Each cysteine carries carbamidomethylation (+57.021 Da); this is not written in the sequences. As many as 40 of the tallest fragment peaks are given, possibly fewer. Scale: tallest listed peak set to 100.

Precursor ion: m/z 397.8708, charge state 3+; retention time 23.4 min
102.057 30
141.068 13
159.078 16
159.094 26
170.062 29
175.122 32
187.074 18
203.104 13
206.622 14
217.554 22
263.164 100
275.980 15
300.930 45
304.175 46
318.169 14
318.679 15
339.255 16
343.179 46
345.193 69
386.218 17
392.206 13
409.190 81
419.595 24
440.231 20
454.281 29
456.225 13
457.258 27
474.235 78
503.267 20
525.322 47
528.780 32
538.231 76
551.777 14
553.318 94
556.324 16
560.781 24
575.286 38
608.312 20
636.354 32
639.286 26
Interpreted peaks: b5 553.318, y3 409.190, y4-64 474.235, y4 538.231, y3-64 345.193, a5 525.322, b3 343.179, y5-64 575.286, y1 175.122, b6-18 636.354, y9-64^2+ 528.780, immonium E 102.057, y5 639.286, y9^2+ 560.781, y8^2+ 503.267, b4 440.231, b2 187.074, a2 159.078, b6-18^2+ 318.679, y9-18^2+ 551.777, b7^2+ 392.206
Peptide matches:
  ADRPITESM[Oxidation]R, 99%
Modifications: oxidation on M9 | Elemental formula: C47H82N16O18S | Monoisotopic mass: 1190.5714 Da | Precursor error: +16.1 ppm | From protein: CTP synthase (pyrG, A0A1D2JY35) | Precursor neutral mass: 1190.591 Da | Order taken from the database: S8-M9

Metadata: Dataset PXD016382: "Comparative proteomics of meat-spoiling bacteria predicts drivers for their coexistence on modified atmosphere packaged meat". Sample details: material: bacterial cells; medium: meat simulation medium; time: exponential growth phase. Digestion of the proteins employed trypsin. Fragment spectra were generated by HCD and measured on Q Exactive HF-X.